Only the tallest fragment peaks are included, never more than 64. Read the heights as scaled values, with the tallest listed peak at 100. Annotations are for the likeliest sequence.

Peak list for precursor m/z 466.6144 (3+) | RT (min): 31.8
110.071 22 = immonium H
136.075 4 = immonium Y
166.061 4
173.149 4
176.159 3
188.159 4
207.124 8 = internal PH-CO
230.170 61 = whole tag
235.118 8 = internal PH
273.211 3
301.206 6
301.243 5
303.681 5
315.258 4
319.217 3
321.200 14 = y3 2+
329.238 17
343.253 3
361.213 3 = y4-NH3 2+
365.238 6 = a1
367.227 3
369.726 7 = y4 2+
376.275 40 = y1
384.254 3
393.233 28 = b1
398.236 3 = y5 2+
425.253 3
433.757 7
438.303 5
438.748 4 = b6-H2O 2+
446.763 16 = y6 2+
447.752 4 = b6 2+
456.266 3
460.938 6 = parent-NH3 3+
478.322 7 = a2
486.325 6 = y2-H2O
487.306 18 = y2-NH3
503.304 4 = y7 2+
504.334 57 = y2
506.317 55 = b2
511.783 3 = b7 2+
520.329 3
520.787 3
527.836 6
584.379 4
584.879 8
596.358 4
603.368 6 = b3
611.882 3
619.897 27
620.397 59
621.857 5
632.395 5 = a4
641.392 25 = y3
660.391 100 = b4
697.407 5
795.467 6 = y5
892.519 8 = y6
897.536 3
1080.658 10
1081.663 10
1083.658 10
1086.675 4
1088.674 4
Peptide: [+229.1629]-YLPGPHQK[+229.1629] [99%]
Modified residues: a TMT 6/10/11-plex tag on the N-terminus and a TMT 6/10/11-plex tag on K8
Elemental formula: C60[13C]8H106N14[15N]2O15
Monoisotopic mass: 1396.8233 Da
Error: -1.4 ppm
Explained intensity: 68%
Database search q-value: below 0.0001
Precursor neutral mass: 1396.821 Da

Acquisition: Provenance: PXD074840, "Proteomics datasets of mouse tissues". The sample comes from Mus musculus. Proteins were subjected to digestion with trypsin. Acquisition details: instrument Orbitrap Exploris 240, fragmentation HCD.